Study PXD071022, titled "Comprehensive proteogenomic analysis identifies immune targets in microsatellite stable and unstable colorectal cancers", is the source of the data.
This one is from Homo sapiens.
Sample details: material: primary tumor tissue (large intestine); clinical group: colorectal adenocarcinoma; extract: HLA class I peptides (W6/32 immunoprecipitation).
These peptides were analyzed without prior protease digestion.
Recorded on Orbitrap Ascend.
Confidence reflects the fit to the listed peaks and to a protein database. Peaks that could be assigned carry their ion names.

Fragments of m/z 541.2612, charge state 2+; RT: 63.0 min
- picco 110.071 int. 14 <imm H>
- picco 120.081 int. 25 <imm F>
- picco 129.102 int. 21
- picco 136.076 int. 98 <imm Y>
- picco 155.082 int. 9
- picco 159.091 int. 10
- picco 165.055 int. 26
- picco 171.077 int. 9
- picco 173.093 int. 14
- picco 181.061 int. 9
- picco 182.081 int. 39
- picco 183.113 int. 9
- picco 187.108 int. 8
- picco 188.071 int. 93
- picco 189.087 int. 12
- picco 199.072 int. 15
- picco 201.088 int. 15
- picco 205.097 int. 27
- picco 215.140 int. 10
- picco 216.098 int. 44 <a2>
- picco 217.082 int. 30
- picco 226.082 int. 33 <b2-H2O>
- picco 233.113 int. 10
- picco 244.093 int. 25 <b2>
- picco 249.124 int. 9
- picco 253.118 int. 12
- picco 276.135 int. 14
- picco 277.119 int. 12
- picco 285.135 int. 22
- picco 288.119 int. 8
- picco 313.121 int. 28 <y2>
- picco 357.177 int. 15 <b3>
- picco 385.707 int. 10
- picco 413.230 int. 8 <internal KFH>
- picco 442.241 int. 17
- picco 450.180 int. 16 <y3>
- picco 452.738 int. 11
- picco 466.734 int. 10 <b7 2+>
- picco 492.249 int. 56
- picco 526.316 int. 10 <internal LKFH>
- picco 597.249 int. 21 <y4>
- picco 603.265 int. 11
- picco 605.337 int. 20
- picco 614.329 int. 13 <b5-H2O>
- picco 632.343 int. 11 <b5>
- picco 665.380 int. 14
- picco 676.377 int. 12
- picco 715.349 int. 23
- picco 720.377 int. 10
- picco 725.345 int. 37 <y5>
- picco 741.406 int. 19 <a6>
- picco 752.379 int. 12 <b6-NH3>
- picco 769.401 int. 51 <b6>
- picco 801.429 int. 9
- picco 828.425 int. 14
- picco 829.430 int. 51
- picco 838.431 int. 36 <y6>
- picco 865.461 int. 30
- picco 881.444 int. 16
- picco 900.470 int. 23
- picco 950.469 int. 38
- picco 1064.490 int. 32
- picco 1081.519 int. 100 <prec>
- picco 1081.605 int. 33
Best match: NELKFHYM
P(correct): 0.99
Modifications: none; Formula: C50H72N12O13S; Calculated monoisotopic mass: 1080.5063 Da; Precursor mass error: +1.5 ppm; Explained intensity: 42%; Backbone bonds with an ion: 6 of 7; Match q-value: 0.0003; From protein: Trafficking protein particle complex subunit 2-like protein (TRAPPC2L, Q9UL33); Protein positions: 24-31; Measured neutral mass: 1080.508 Da; Stretches of unproven order: N1-E2